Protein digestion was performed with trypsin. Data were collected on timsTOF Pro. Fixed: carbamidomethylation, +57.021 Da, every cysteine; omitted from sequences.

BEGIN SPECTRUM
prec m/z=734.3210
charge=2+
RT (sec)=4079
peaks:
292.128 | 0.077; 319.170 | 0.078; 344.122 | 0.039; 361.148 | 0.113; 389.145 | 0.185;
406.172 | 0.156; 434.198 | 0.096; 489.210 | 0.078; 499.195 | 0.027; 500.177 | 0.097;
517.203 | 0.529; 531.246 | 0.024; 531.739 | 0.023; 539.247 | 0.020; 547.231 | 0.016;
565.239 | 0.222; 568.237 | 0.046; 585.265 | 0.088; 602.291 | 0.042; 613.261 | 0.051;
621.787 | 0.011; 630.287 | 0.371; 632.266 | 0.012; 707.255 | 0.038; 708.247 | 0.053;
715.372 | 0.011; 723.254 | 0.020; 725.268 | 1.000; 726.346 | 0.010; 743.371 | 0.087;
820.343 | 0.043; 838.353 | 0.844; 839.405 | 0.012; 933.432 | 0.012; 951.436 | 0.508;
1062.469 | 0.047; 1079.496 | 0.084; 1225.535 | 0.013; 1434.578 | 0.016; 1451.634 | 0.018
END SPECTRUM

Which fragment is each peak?
y3+ +GSR 319.170, y4+ +D 434.198, y5+ +M 565.239, y6+ +C 725.268, y7+ +L 838.353, y8+ +L 951.436, y9+ +Q 1079.496, y10++ +Y 621.787, b3+ +[Gln->pyro-Glu]-QNY 389.145, b4+ +Q 517.203, b5+ +L 630.287, b6+ +L 743.371, y5-H2O+ 547.231, y6-H2O+ 707.255, y6-NH3+ 708.247, y7-H2O+ 820.343, y8-H2O+ 933.432, y9-NH3+ 1062.469, y9-H2O++ 531.246, y9-NH3++ 531.739, y10-NH3+ 1225.535, b4-H2O+ 499.195, b4-NH3+ 500.177, b5-NH3+ 613.261, b6-NH3+ 726.346, a3+ 361.148, a4+ 489.210, a5+ 602.291, a6+ 715.372, int(YQ) 292.128, int(NYQ) 406.172

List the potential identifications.
[Gln->pyro-Glu]-QNYQLLCMDGSR (99%)

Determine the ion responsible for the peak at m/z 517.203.
The identity of the m/z 517.203 peak is b4+: the first 4 residues (QNYQ), charge 1+.

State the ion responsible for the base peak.
You are looking at y6+ at m/z 725.268, which corresponds to the last 6 residues (CMDGSR), charge 1+.

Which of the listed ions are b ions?
b3, b4, b5 and b6.

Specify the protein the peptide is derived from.
Serotransferrin (LOC113115492, A0A6P6R004, Carassius auratus), residues 225 to 236 (shared; other genes: 28).